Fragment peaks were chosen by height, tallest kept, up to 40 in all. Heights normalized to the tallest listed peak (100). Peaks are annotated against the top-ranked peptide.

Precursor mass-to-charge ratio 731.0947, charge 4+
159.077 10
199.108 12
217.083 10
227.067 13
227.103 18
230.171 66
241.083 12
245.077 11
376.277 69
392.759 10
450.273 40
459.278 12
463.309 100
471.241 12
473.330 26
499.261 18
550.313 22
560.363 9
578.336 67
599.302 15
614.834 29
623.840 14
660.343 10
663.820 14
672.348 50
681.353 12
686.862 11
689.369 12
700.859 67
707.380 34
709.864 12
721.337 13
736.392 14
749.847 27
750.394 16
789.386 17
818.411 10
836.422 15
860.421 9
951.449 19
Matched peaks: int(TG) (159.077) | int(ED-CO) (217.083) | int(ED-H2O) (227.067) | cleaved tag (230.171) | int(ED) (245.077) | y1 (376.277) | b3-H3PO4²⁺ (392.759) | b4-H3PO4²⁺ (450.273) | y2 (463.309) | b4²⁺ (499.261) | b6-H3PO4²⁺ (550.313) | y3 (578.336) | b6²⁺ (599.302) | b7-H3PO4²⁺ (614.834) | b7²⁺ (663.820) | b8-H3PO4²⁺ (672.348) | y4-H2O (689.369) | b9-H3PO4²⁺ (700.859) | y4 (707.380) | b8²⁺ (721.337) | b9²⁺ (749.847) | b10-H3PO4²⁺ (750.394) | y5-H2O (818.411) | y5 (836.422) | y6 (951.449)
Possible sequences:
#1 [TMT6plex]-QK[TMT6plex]S[Phospho]DAEEDGVTGSQDEEDSK[TMT6plex] - almost certain
Formula: C107[13C]12H193N27[15N]3O52P
Precursor error: +2.2 ppm
Explained intensity: 79%
Backbone bonds with an ion: 11 of 19
Precursor neutral mass: 2920.350 Da

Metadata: The sample is from Mus musculus. Recorded for this sample: strain: C57BL/6J; material: pancreatic islets.